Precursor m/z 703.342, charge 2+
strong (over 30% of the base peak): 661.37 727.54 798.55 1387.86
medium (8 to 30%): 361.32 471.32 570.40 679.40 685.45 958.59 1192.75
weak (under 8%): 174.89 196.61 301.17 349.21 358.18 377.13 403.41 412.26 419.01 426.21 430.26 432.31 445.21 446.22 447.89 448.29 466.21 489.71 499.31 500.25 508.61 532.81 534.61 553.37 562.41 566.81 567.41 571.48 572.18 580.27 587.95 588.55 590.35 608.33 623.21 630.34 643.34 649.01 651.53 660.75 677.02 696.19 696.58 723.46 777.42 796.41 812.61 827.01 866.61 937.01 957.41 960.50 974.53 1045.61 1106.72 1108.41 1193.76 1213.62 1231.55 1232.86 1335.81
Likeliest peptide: VNSFC[+57.0215]APPTAWR, 0.99
Calculated mass: 1404.6609 Da
Cleavages seen: 9 of 11
Protein match: AMP binding domains-containing protein (dnl_54330, A0A975GIX6)
Residues: 297-308
Organism: Desulfonema limicola
Observed mass: 1404.669 Da
Fragment assignments: 301.17: b3, 361.32: y2, 430.26: b4-H2O, 432.31: y3, 448.29: b4, 553.37: y9^2+, 590.35: b5-H2O, 608.33: b5, 630.34: y5, 661.37: b6-H2O, 679.40: b6, 727.54: y6, 798.55: y7, 958.59: y8, 974.53: b9, 1045.61: b10, 1192.75: y10, 1193.76: y10 13C, 1213.62: b11-H2O, 1231.55: b11

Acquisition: Origin (species): Desulfonema limicola str. Jadebusen. Conditions of this sample: strain: Jadebusen; material: cells; extract: whole-cell urea/thiourea lysate, tryptic in-solution digest (shotgun). Proteins were proteolysed with trypsin. Mass spectrometer: Bruker Daltonics amaZon series. Low-resolution MS/MS; allow 0.5 m/z on fragment masses.